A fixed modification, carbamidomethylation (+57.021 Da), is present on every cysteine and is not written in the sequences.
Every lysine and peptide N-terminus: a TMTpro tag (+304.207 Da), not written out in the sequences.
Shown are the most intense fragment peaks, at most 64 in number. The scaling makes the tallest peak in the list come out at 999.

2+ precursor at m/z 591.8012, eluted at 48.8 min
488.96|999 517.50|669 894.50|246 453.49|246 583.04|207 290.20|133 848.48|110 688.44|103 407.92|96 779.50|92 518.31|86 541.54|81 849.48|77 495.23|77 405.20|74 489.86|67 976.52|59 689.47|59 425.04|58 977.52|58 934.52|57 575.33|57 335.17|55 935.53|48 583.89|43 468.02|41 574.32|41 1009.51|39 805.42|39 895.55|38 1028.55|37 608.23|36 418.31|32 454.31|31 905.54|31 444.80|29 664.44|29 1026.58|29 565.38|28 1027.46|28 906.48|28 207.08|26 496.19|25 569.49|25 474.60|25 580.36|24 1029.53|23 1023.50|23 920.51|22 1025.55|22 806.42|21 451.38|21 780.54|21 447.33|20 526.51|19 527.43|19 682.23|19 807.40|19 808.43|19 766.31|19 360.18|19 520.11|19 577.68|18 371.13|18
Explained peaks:
207.08	y2
335.17	y4
447.33	b2
495.23	y5
496.19	y5 iso1
575.33	b3
583.04	precursor-H2O^2
608.23	y6
688.44	b4
689.47	b4 iso1
848.48	b5
849.48	b5 iso1
905.54	b6
976.52	b7
What it could be:
1. AAQLCGAGM: 0.90
Modified residues: only the fixed ones; Calculated mass: 1181.5858 Da; Precursor error: +1.8 ppm; Explained intensity: 19%; Cleavages seen: 6 of 8; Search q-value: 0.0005

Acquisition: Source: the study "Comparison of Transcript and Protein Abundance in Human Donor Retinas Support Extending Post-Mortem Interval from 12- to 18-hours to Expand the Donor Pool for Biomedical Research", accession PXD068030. Taxonomy: Homo sapiens. Sample conditions: material: retina (macular punch inferior to fovea); mixed in multiplex: post-mortem interval 12 h and 18 h, 7 donors; fraction: high pH fraction 21% acetonitrile. The sample was digested using trypsin. Acquisition details: instrument Orbitrap Eclipse, fragmentation CID. Low-resolution MS/MS; allow 0.5 m/z on fragment masses.